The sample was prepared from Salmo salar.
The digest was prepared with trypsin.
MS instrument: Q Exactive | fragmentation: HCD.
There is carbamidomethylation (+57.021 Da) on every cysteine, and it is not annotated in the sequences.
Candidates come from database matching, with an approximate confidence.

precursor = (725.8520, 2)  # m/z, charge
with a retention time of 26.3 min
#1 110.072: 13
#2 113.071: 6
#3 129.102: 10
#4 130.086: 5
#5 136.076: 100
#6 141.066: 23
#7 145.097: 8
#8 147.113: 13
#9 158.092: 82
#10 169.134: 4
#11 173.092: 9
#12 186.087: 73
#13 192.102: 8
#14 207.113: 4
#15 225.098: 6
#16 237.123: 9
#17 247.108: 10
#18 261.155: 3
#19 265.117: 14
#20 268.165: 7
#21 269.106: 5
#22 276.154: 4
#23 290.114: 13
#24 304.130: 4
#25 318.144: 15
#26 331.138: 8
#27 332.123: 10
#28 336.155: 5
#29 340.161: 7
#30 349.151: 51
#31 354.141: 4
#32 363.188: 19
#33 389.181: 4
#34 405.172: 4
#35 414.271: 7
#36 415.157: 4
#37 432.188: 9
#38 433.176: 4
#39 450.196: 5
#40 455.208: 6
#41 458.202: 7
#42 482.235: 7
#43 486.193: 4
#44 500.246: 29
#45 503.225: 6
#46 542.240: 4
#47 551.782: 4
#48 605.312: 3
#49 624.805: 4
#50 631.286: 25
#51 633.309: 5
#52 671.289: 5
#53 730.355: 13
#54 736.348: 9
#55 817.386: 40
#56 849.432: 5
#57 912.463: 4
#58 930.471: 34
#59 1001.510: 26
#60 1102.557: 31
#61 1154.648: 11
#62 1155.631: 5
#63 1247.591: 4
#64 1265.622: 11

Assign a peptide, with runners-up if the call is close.
NAYTALSVMHSEK
Certainty: 0.99

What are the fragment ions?
immonium H (110.072), y1-H2O (129.102), y1-NH3 (130.086), immonium Y (136.076), TA-CO internal (145.097), y1 (147.113), a2 (158.092), TA internal (173.092), b2 (186.087), HS internal (225.098), YT-CO internal (237.123), YT-H2O internal (247.108), YT internal (265.117), MH internal (269.106), y2 (276.154), AYT-H2O internal (318.144), b3-H2O (331.138), b3-NH3 (332.123), AYT internal (336.155), b3 (349.151), HSE internal (354.141), y3 (363.188), b4-H2O (432.188), b4-NH3 (433.176), b4 (450.196), SVMH internal (455.208), y4-H2O (482.235), y4 (500.246), b5-H2O (503.225), y10++ (551.782), y11-NH3++ (624.805), y5 (631.286), y11++ (633.309), y6 (730.355), y7 (817.386), y8-H2O (912.463), y8 (930.471), y9 (1001.510), y10 (1102.557), y11 (1265.622)

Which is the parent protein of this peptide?
Hemoglobin subunit beta (hbb, Q91473), residues 84 to 96; it is shared, with other genes numbering 2.

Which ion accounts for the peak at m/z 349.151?
The ion b3 gives the peak at m/z 349.151; it corresponds to the first 3 residues (NAY), charge 1+.

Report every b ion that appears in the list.
b2, b3 and b4.